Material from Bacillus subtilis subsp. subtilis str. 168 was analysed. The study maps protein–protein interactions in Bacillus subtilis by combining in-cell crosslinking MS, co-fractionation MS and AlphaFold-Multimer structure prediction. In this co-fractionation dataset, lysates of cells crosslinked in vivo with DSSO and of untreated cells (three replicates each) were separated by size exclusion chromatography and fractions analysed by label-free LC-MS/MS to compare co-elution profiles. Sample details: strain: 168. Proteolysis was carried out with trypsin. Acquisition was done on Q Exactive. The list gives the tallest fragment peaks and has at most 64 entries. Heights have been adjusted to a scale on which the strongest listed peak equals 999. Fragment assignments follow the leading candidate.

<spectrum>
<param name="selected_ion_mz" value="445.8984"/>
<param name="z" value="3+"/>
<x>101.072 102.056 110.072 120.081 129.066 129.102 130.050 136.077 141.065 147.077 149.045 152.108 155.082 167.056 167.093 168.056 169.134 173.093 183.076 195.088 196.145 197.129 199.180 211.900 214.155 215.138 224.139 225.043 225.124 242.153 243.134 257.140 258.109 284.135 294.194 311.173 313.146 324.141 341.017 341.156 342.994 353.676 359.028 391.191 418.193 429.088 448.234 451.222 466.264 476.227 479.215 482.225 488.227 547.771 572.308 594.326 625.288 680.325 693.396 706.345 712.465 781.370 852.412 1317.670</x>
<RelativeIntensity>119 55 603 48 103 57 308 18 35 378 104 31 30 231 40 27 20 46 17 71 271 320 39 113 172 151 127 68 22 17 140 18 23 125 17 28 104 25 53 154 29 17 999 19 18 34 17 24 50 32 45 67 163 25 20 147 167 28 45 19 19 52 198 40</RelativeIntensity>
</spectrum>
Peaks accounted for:
* 147.077 = y1 +Q
* 284.135 = y2 +H
* 341.156 = y3 +G
* 488.227 = y4 +F
* 625.288 = y5 +H
* 313.146 = y5++
* 781.370 = y7 +GV
* 391.191 = y7++
* 852.412 = y8 +A
* 547.771 = y10++ +LE
* 242.153 = b2 +QL
* 129.066 = y1-H2O
* 130.050 = y1-NH3
* 418.193 = y8-NH3++
* 482.225 = y9-H2O++
* 224.139 = b2-H2O
* 225.124 = b2-NH3
* 466.264 = b4-H2O
* 594.326 = b6-H2O
* 693.396 = b7-H2O
* 101.072 = a1
* 214.155 = a2
* 167.093 = internal GH-CO
* 195.088 = internal GH
* 215.138 = internal LE-CO
* 243.134 = internal LE
* 258.109 = internal EAG
* 479.215 = internal HFGH
* 102.056 = immonium E
* 110.072 = immonium H
* 120.081 = immonium F
Candidate sequences:
* QLLEAGVHFGHQ | 99%
Formula: C60H90N18O17
Theoretical neutral mass: 1334.6731 Da
Cleavages seen: 8 of 11
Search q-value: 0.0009
Protein match: Small ribosomal subunit protein uS2 (rpsB, P21464)
Residues: 8-19
Organism: Bacillus subtilis
Measured neutral mass: 1334.673 Da
Termini: one end was not made by the enzyme
Order taken from the database: Q1-L2, L3-E4, G6-V7